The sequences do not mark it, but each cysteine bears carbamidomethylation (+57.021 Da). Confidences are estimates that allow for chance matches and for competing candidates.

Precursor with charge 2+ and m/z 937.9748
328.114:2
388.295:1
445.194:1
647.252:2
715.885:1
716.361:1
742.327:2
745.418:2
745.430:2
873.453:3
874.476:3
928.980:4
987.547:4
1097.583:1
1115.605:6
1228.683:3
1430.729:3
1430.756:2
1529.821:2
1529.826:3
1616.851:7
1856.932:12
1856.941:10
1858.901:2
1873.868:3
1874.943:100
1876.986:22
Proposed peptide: EESVSDLQLENENLKK
Conf.: very strong, 99%
Molecular formula: C78H131N21O32; Monoisotopic mass: 1873.9269 Da; Mass error: +4.3 ppm; Intensity explained: 72%; Cleavages seen: 10 of 15; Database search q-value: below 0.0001; Species: Chryseobacterium nematophagum; Observed mass: 1873.935 Da
Ions assigned: 388.295 y3; 745.418 y6; 874.476 y7; 987.547 y8; 1115.605 y9; 1228.683 y10; 1430.756 y12; 715.885 y12²⁺; 1529.821 y13; 1616.851 y14; 873.453 y15²⁺; 445.194 b4; 647.252 b6; 1097.583 y9-H2O; 328.114 b3-H2O; 742.327 b7-H2O; 928.980 precursor-H2O²⁺; 1874.943 precursor

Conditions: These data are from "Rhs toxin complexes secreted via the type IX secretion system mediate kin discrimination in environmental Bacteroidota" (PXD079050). Material from Chryseobacterium nematophagum was analysed. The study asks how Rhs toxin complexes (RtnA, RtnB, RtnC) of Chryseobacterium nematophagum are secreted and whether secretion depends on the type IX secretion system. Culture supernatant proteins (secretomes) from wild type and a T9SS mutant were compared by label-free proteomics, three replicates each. Experimental condition: material: culture supernatant (secreted proteins); time: overnight culture; extract: TCA precipitation. Protein cleavage by trypsin. For these measurements the instrument was timsTOF HT.